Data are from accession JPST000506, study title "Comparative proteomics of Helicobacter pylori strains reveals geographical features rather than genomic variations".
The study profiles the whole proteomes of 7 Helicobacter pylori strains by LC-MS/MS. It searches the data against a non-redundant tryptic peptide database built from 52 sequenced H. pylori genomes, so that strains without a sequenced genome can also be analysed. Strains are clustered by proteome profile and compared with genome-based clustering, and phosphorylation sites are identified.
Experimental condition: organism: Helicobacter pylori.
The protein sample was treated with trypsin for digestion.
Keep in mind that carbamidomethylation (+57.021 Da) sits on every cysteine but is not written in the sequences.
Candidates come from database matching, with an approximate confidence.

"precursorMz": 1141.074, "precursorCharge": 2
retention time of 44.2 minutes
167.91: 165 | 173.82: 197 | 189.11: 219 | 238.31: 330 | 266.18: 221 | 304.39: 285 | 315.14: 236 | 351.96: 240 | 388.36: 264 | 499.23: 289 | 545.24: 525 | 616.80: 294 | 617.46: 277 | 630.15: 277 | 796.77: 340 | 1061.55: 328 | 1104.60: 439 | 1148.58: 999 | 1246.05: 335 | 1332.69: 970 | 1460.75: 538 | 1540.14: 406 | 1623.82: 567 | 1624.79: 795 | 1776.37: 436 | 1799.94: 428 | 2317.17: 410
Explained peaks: 1061.55 (y9) | 1148.58 (y10) | 1332.69 (y12) | 1460.75 (y13) | 1623.82 (y14) | 545.24 (b5)
Matches:
1. AIECAIYQAISAVESQVCLR, strong
Modifications: only the fixed ones | Molecular formula: C97H161N27O32S2 | Calculated mass: 2280.1242 Da | Explained intensity: 36% | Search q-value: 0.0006 | Protein match: Phosphate acyltransferase (plsX, O24993) | Residues: 298-317 | Precursor neutral mass: 2280.133 Da